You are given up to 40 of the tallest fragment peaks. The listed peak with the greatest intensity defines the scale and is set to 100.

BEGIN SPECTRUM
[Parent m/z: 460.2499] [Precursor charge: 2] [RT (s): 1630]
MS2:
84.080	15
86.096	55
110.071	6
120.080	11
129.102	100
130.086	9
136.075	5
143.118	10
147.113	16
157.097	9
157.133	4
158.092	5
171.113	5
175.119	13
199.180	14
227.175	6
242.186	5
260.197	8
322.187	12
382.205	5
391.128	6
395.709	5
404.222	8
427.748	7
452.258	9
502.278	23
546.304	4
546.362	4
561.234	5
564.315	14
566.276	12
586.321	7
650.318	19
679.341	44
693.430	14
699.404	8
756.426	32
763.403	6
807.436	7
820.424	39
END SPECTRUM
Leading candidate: VGLM[+15.9949]NELK (confident, 99%)
Elemental formula: C39H70N10O13S
Explained intensity: 61%
Source protein: Signal recognition particle receptor FtsY (ftsY, A0A2A6EEZ0)
Location: 213-220
Measured neutral mass: 918.485 Da
Annotation:
K-17 immonium	84.080
L/I immonium	86.096
a2	129.102
y1-17	130.086
int. GL-28	143.118
y1	147.113
b2	157.097
int. GL	171.113
a3	242.186
y2	260.197
y6^2+	382.205
int. M[+15.9949]NE	391.128
y5-64	586.321
y5	650.318
y6-64	699.404
y7-64	756.426
y6	763.403
y7	820.424

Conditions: The biological material was derived from Prevotella intermedia ATCC 25611 = DSM 20706. Experimental condition: strain: ATCC 25611; medium: brain-heart infusion and tryptic soy broth with hemin, vitamin K and cysteine; time: 24 h growth. The protease used was trypsin. Spectra were acquired on Orbitrap Fusion Lumos.